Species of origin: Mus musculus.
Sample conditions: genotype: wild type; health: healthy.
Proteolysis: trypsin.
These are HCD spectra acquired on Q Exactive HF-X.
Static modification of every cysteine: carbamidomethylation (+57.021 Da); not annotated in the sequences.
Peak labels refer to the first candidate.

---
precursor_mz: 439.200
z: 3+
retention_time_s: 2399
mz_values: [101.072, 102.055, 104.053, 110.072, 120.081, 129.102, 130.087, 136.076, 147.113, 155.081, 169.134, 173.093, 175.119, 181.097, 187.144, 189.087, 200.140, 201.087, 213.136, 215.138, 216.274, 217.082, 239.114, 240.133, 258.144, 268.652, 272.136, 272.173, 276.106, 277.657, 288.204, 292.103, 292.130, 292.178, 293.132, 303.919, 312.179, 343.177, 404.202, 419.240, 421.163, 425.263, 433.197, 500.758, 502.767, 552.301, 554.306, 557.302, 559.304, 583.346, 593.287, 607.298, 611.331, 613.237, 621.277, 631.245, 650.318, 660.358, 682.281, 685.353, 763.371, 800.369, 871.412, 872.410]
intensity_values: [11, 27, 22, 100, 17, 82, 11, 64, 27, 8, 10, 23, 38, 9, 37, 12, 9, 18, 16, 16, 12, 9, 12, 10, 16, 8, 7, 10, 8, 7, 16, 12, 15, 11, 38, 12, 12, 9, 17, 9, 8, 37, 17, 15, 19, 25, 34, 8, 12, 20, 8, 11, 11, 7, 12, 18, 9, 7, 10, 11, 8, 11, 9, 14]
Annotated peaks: 102.055: imm E, 104.053: imm M, 110.072: imm H, 136.076: imm Y, 175.119: y1, 213.136: y3++, 239.114: b2, 268.652: y4-H2O++, 277.657: y4++, 288.204: y2, 343.177: y5++, 425.263: y3, 433.197: parent-H2O+++, 554.306: y4, 613.237: b5-H2O, 631.245: b5, 685.353: y5, 800.369: y6
Likeliest peptide: HTNYN[Deamidated]MEHIR (0.95); alternatively HTN[Deamidated]YNMEHIR (0.05)
The doubt is over which residue is modified.
Formula: C55H82N18O18S
From protein: Alpha-actinin-1 (Actn1, Q7TPR4)
Taxon: Mus musculus
Observed mass: 1314.578 Da